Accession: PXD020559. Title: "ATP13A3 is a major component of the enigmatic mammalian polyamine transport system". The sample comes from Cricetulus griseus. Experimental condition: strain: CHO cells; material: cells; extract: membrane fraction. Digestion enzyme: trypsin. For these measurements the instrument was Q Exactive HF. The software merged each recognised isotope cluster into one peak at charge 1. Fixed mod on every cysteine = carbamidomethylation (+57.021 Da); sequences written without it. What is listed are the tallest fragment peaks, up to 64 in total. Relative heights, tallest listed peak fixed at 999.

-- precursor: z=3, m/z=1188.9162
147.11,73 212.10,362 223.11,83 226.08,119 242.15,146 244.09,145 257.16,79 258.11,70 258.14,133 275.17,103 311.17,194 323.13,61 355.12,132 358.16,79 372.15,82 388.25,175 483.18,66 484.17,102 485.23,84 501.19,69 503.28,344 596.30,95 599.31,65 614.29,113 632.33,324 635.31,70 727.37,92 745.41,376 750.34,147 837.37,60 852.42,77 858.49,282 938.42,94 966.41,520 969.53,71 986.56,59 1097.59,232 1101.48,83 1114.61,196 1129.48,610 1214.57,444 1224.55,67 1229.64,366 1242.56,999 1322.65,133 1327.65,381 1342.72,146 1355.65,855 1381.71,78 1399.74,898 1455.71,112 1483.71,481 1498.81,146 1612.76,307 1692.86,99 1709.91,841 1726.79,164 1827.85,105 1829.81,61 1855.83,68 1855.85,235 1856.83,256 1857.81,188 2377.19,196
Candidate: SYIDRDSEYLLQENEPNVGLDQQLLEDLQK, very strong
Chemical formula: C154H242N40O57 | Theoretical neutral mass: 3563.7268 Da | Intensity explained: 85% | Cleavages seen: 24 of 29 | Neutral mass: 3563.727 Da
Peak annotations:
147.11,73 [y1] 212.10,362 [int. PN] 223.11,83 [a2] 226.08,119 [int. EN-H2O] 242.15,146 [int. LQ] 244.09,145 [int. EN] 257.16,79 [y2-H2O] 258.11,70 [int. QE] 258.14,133 [y2-NH3] 275.17,103 [y2] 311.17,194 [int. PNV] 323.13,61 [unknown] 355.12,132 [unknown] 358.16,79 [int. LED] 372.15,82 [int. QEN] 388.25,175 [y3] 483.18,66 [unknown] 484.17,102 [unknown] 485.23,84 [int. LQEN] 501.19,69 [int. QENE] 503.28,344 [y4] 596.30,95 [int. PNVGLD] 599.31,65 [unknown] 614.29,113 [unknown] 632.33,324 [y5] 635.31,70 [b5] 727.37,92 [unknown] 745.41,376 [y6] 750.34,147 [b6] 837.37,60 [b7] 852.42,77 [unknown] 858.49,282 [y7] 938.42,94 [a8] 966.41,520 [b8] 969.53,71 [unknown] 986.56,59 [y8] 1097.59,232 [y9-NH3] 1101.48,83 [a9] 1114.61,196 [y9] 1129.48,610 [b9] 1214.57,444 [a10] 1224.55,67 [b10-H2O] 1229.64,366 [y10] 1242.56,999 [b10] 1322.65,133 [unknown] 1327.65,381 [a11] 1342.72,146 [y11] 1355.65,855 [b11] 1381.71,78 [unknown] 1399.74,898 [y12] 1455.71,112 [a12] 1483.71,481 [b12] 1498.81,146 [y13] 1612.76,307 [b13] 1692.86,99 [y15-NH3] 1709.91,841 [y15] 1726.79,164 [b14] 1827.85,105 [unknown] 1829.81,61 [unknown] 1855.83,68 [b15] 1855.85,235 [unknown] 1856.83,256 [unknown] 1857.81,188 [unknown] 2377.19,196 [unknown]